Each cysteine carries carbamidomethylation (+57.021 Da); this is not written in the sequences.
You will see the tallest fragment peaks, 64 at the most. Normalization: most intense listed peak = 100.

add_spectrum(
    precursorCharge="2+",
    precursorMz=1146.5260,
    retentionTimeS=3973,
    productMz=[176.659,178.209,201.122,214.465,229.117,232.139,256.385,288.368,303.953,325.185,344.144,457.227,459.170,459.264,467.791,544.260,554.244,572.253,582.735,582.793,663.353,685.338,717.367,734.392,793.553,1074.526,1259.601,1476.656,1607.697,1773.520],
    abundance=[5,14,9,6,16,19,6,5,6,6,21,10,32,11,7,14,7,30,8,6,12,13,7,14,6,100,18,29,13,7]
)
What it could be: {"DIDDLIMGCGQPGGEAGFNIGR": "99%"}
Mods: only the fixed ones | Chemical formula: C95H150N28O34S2 | Calculated mass: 2291.0311 Da | Error: +2.8 ppm | Matched intensity: 82% | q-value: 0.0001 | Source protein: Beta-ketoadipyl CoA thiolase (MSMEG_5273, A0R2Y1) | Organism: Mycolicibacterium smegmatis | Order taken from the database: D1-I2, G8-C9, G10-Q11, P12-E15, G17-F18, N19-I20, G21-R22
Peak assignments:
201.122 a(2)
229.117 b(2)
232.139 y(2)
344.144 b(3)
457.227 IDDL internal
459.170 b(4)
459.264 y(4)
544.260 a(5)
554.244 b(5)-H2O
572.253 b(5)
663.353 y(6)
685.338 b(6)
717.367 y(7)-NH3
734.392 y(7)
1074.526 y(11)
1259.601 y(13)
1476.656 y(15)
1607.697 y(16)

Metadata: Derived from Mycolicibacterium smegmatis. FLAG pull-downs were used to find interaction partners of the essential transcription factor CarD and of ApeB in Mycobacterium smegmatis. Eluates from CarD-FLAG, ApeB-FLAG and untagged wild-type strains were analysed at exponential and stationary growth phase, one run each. Sample conditions: material: cells; genotype: ApeB-FLAG; treatment: anhydrotetracycline induction; dose: 10 ng/mL anhydrotetracycline; time: stationary phase (24 h); medium: Middlebrook 7H9 with 0.2% glycerol and 0.05% Tween 80; extract: anti-FLAG immunoprecipitation eluate. The digestion used trypsin. Measured on Orbitrap Fusion Lumos (HCD).